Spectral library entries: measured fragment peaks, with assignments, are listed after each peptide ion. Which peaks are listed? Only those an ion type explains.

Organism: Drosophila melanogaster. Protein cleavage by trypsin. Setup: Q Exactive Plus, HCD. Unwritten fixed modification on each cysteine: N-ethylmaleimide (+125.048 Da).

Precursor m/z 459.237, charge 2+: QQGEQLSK
84.045|17% "imm. E-H2O"
84.081|14% "imm. K-NH3"
86.097|11% "imm. L/I"
101.072|12% "a1"
101.108|4% "imm. K"
102.055|3% "imm. E"
129.102|15% "y1-H2O"
130.087|8% "y1-NH3"
147.113|19% "y1"
187.072|8% "int GE"
216.135|5% "y2-H2O"
234.145|30% "y2"
239.114|4% "b2-H2O"
240.098|20% "b2-NH3"
257.125|5% "b2"
297.120|9% "b3-NH3"
315.130|9% "int QGE"
347.229|10% "y3"
386.204|5% "y7-H2O^2+"
425.180|3% "b4-H2O"
426.162|6% "b4-NH3"
450.233|100% "precursor-H2O^2+"
457.277|3% "y4-H2O"
475.289|6% "y4"
553.238|7% "b5-H2O"
604.332|3% "y5"
643.341|3% "y6-H2O"
644.331|3% "y6-NH3"
661.352|33% "y6"
666.323|6% "b6-H2O"
772.386|3% "y7-NH3"
789.409|3% "y7"
Probability correct: 0.99